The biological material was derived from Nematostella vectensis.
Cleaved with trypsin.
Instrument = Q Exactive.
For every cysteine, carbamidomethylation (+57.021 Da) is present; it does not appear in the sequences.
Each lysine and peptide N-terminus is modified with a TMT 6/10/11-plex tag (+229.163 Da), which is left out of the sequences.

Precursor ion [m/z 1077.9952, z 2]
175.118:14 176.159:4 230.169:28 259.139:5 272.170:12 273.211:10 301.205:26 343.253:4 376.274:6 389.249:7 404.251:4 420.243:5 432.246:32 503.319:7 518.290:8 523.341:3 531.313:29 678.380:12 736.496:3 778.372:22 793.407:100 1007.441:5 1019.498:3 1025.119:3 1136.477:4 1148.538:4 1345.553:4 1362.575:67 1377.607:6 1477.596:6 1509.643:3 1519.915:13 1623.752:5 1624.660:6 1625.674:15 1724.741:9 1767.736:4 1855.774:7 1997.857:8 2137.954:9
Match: AMVFDPEENDMEELTR - 0.99
Elemental formula: C88[13C]4H144N21[15N]O33S2
Mass error: -2.5 ppm
Measured neutral mass: 2153.976 Da
Labelled peaks: 175.118 y1, 230.169 whole tag, 259.139 y2-17, 273.211 a1, 301.205 b1, 389.249 y3, 404.251 a2, 432.246 b2, 503.319 a3, 518.290 y4, 531.313 b3, 678.380 b4, 778.372 y6, 793.407 b5, 1007.441 y8, 1019.498 b7, 1136.477 y9, 1148.538 b8, 1345.553 y11-17, 1362.575 y11, 1377.607 b10, 1477.596 y12, 1624.660 y13